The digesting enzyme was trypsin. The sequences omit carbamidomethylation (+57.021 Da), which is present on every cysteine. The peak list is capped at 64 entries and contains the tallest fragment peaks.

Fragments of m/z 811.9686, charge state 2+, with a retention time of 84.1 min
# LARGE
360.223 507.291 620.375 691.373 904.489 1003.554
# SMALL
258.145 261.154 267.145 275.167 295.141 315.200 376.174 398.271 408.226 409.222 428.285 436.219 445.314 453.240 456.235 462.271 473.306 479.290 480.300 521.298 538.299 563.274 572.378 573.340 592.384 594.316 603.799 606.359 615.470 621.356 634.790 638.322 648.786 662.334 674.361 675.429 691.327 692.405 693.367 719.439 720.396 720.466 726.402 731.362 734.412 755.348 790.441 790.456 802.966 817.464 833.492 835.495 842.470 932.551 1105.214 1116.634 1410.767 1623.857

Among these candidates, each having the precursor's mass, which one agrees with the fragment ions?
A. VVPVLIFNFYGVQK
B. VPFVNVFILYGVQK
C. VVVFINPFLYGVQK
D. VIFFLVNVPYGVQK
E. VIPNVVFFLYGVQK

Choice D (VIFFLVNVPYGVQK).

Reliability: almost certain
Explained peaks: 258.145 [y2-NH3], 267.145 [int(FF-CO)], 275.167 [y2], 295.141 [int(FF)], 360.223 [b3], 408.226 [int(IFF)], 507.291 [b4], 592.384 [a5], 594.316 [y5], 620.375 [b5], 674.361 [y6-NH3], 691.373 [y6], 719.439 [b6], 790.441 [y7], 802.966 [p-H2O 2+], 833.492 [b7], 904.489 [y8], 932.551 [b8], 1003.554 [y9], 1116.634 [y10], 1410.767 [y12]